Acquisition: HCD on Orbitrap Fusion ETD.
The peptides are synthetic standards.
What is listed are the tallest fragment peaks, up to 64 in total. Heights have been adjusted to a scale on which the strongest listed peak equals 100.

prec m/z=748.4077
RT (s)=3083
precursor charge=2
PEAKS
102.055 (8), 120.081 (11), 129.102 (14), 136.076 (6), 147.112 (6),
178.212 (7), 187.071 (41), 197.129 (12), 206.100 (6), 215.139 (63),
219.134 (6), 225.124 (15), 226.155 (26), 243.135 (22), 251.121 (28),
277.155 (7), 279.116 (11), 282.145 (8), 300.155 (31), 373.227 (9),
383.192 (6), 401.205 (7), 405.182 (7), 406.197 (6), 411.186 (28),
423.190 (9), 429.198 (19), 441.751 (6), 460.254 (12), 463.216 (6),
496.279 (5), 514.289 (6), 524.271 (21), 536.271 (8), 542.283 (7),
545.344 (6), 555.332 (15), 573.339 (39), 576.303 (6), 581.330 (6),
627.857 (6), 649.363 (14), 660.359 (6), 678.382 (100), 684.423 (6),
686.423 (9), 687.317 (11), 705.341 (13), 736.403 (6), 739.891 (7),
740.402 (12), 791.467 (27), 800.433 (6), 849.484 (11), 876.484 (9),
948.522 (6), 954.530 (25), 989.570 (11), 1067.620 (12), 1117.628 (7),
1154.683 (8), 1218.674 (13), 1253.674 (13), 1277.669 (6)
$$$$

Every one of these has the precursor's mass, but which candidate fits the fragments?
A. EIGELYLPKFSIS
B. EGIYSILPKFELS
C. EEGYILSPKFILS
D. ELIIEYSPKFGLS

(A)

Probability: 99%
Annotated peaks:
678.38 y6
215.14 a2
187.07 internal-GE
573.34 internal-PKFSI
300.16 b3
411.19 b4-H2O
791.47 y7
226.16 internal-PK
954.53 y8
243.14 b2
524.27 b5-H2O
429.20 b4
225.12 b2-H2O
1253.67 y11
705.34 b6
1067.62 y9
460.25 internal-PKFS
740.40 p-NH3(2+) isotope
120.08 imm(F)
373.23 internal-PKF
102.06 a1
282.15 b3-H2O
277.16 internal-LY
542.28 b5
401.21 a4
739.89 p-NH3(2+)
1277.67 b11
136.08 imm(Y)
581.33 y5
406.20 internal-ELY
463.22 internal-GELY
219.13 y2
514.29 a5